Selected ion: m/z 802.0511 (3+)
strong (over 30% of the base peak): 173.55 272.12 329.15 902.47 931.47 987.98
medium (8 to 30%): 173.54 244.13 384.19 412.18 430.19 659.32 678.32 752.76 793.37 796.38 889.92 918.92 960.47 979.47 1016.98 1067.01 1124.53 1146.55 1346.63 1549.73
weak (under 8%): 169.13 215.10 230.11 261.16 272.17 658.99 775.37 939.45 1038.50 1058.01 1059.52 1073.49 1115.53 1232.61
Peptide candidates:
  (cam)-VDGTPVTQGMETTQPSKQSNNK (0.35)
  another sequence or form (0.65)
Measured neutral mass: 2403.131 Da
Fragment annotation: 261.16 y2+ +NK; 902.47 y8+; 1232.61 y11+ +TTQ; 1549.73 y14+ +GME; 775.37 y14++; 889.92 y16++ +TQ; 939.45 y17++ +V; 987.98 y18++ +P; 1038.50 y19++ +T; 1067.01 y20++ +G; 1124.53 y21++ +D; 272.12 b2+ +(cam)-VD; 329.15 b3+ +G; 430.19 b4+ +T; 979.47 y18-NH3++; 1058.01 y20-H2O++; 1115.53 y21-H2O++; 412.18 b4-H2O+; 244.13 a2+; 796.38 parent-NH3+++; 230.11 int TQ

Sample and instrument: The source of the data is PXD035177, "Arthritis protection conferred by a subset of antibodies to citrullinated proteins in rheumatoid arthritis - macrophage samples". Taxonomy: Mus musculus. Conditions of this sample: material: macrophage protein extract; treatment: LPS stimulation overnight; dose: 500 ng/ml LPS; extract: immunoprecipitation with biotinylated monoclonal antibody. enzyme=trypsin. Recorded with HCD fragmentation (instrument: Orbitrap Fusion Lumos).